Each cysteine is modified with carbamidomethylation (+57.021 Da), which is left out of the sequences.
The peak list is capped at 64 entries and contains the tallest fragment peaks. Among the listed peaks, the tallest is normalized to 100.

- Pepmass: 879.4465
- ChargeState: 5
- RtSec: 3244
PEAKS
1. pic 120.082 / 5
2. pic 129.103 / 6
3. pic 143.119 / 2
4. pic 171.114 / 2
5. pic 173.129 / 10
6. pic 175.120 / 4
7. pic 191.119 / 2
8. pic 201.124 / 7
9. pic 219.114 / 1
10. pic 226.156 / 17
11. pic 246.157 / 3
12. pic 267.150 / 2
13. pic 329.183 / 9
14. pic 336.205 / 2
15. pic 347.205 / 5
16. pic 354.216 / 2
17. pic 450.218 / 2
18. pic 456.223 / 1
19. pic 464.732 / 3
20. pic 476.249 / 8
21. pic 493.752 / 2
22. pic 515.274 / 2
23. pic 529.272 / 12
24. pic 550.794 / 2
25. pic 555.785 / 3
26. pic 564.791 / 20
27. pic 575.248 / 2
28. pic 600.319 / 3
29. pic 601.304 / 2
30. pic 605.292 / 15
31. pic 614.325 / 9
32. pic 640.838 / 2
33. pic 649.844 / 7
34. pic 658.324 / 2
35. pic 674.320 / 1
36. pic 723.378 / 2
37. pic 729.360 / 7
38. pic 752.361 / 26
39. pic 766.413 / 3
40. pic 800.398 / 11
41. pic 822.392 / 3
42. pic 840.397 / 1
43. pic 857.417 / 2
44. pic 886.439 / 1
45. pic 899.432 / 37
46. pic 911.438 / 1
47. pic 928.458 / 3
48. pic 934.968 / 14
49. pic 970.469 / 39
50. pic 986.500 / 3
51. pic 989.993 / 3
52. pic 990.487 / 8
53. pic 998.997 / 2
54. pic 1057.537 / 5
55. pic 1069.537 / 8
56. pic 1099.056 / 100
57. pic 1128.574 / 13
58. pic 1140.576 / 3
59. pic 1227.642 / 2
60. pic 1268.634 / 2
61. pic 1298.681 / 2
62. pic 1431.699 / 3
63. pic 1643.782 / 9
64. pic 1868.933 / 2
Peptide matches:
#1 (ac)-EEEHPSVTLFRQYLRIRTVQPKPDYGAAVAFFEETAR, 90%
PTMs: acetylation on the N-terminus
Theoretical neutral mass: 4392.2291 Da
Bonds covered: 17 of 36
Precursor neutral mass: 4392.196 Da
Residues the ladder does not order: E1-L14, R15-R17, T18-V19, P21-K22, P23-D24, G26-A27
Peaks accounted for:
175.120 y(1)
246.157 y(2)
347.205 y(3)
476.249 y(4)
605.292 y(5)
752.361 y(6)
899.432 y(7)
450.218 y(7)²⁺
970.469 y(8)
1069.537 y(9)
1140.576 y(10)
1268.634 y(12)
1431.699 y(13)
1643.782 y(15)
822.392 y(15)²⁺
1868.933 y(17)
934.968 y(17)²⁺
998.997 y(18)²⁺
1099.056 y(20)²⁺
886.439 b(14)²⁺
989.993 y(18)-H2O²⁺
990.487 y(18)-NH3²⁺
143.119 AV-CO internal
171.114 AV internal
173.129 VT-CO internal
191.119 AF-CO internal
201.124 VT internal
219.114 AF internal
226.156 PK internal
329.183 TVQ internal
354.216 QPK internal
575.248 PDYGAA internal
601.304 PKPDY internal
658.324 PKPDYG internal
120.082 immonium F

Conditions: Derived from Homo sapiens. MS/MS fragmentation: HCD.